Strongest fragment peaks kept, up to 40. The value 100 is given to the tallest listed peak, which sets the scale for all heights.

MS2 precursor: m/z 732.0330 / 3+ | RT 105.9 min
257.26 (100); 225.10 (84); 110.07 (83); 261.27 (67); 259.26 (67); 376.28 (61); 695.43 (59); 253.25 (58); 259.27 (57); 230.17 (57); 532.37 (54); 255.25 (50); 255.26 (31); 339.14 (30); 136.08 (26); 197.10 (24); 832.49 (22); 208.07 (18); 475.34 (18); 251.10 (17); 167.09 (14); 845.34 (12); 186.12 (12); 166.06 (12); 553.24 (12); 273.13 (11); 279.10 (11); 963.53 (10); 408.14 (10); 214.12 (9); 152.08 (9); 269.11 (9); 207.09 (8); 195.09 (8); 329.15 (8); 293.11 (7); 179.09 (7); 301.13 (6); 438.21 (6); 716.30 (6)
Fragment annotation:
- y1, 376.28
- y2, 475.34
- y3, 532.37
- y4, 695.43
- y5, 832.49
- y6, 963.53
- b2, 225.10
- b3, 339.14
- b4, 438.21
- b5, 553.24
- b6, 716.30
- b7, 845.34
- b2-H2O, 207.09
- a2, 197.10
- internal NV-CO, 186.12
- internal NV, 214.12
- internal DY-CO, 251.10
- internal MH, 269.11
- internal HY-CO, 273.13
- internal DY, 279.10
- internal YE, 293.11
- internal HY, 301.13
- internal NVD, 329.15
- internal DYE, 408.14
- imm. H, 110.07
- imm. Y, 136.08
- whole tag, 230.17
Best candidate: SHNVDYELSSVMHYGVK[TMT6plex] (confidence 99%)
Cleavages seen: 12 of 16 | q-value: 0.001 | From protein: Metalloendopeptidase (MGAL_10B038792, A0A8B6CNH6) | Observed mass: 2193.077 Da | Stretches of unproven order: S1-H2, L8-V11

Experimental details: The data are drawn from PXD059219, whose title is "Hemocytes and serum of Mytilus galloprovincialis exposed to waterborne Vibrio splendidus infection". Source organism: Mytilus galloprovincialis. Mediterranean mussels were challenged with waterborne Vibrio splendidus for 24 hours and hemolymph proteomes were compared with unchallenged controls. Hemocytes and serum were analysed separately, each as a TMT 10-plex of 5 control and 5 infected pools, fractionated into 8 high-pH fractions. Recorded for this sample: run type: fraction series; material: hemocytes; tmt mix: 5 control and 5 Vibrio splendidus infected pools; fraction: high pH fraction 4. Peptides were produced with trypsin as the protease. Which instrument? LTQ Orbitrap Elite.